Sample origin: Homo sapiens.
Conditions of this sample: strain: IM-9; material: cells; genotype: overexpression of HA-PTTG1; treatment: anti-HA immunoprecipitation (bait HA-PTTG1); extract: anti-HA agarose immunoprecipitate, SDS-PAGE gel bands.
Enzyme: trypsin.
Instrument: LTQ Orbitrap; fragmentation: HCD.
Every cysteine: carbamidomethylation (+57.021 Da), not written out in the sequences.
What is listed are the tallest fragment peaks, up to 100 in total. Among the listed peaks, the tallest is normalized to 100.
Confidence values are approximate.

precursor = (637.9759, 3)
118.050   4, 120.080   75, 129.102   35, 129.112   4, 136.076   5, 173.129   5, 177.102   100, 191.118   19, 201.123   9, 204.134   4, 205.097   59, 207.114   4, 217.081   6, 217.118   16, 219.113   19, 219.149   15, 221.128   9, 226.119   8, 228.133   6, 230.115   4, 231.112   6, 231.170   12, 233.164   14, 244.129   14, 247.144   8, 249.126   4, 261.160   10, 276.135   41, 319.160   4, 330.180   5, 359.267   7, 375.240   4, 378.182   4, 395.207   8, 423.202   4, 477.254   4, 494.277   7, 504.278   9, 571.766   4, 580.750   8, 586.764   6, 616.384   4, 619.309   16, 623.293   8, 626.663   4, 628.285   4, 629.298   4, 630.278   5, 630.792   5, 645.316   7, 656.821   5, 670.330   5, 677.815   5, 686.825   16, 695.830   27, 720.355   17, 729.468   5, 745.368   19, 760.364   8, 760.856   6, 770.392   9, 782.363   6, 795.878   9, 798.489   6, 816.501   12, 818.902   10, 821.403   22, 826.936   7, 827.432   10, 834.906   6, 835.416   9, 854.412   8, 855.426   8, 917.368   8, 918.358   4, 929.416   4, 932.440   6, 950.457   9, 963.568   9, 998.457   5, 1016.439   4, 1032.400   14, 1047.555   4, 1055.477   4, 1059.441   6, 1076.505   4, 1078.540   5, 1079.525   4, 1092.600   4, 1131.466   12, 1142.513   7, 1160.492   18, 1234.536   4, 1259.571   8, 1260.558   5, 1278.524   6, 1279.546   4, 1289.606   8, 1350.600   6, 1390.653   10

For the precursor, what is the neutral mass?
First m/z − 1.00728, then × 3: 1910.906 Da.

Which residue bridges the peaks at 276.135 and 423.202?
The difference is 147.067, which corresponds to phenylalanine (F), residue mass 147.068.

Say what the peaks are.
- immonium F, 120.080
- int(VT-CO), 173.129
- a2, 177.102
- int(FA-CO), 191.118
- int(VT), 201.123
- b2, 205.097
- int(FA), 219.113
- int(FV-CO), 219.149
- int(TF-CO), 221.128
- int(TF-H2O), 231.112
- y2, 231.170
- int(DK), 244.129
- int(FV), 247.144
- int(TF), 249.126
- b3, 276.135
- y3, 359.267
- a4, 395.207
- b4, 423.202
- y10^2, 571.766
- y11^2, 645.316
- y12-H2O^2, 686.825
- y12^2, 695.830
- y13^2, 745.368
- b7, 770.392
- y14^2, 818.902
- y15^2, 854.412
- y10, 1142.513
- b11-H2O, 1234.536
- y11, 1289.606
- y12, 1390.653

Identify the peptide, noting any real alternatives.
GFAFVTFDDHDSVDKIV - near certain, 99%

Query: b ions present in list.
b2, b3, b4 and b7.

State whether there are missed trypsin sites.
1 (after K15).

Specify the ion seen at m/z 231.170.
The m/z 231.170 peak is y2, meaning the last 2 residues (IV), charge 1+.

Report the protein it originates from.
Heterogeneous nuclear ribonucleoprotein A1 (HNRNPA1, P09651), residues 147 to 163 (not unique: other genes encoding it, 2).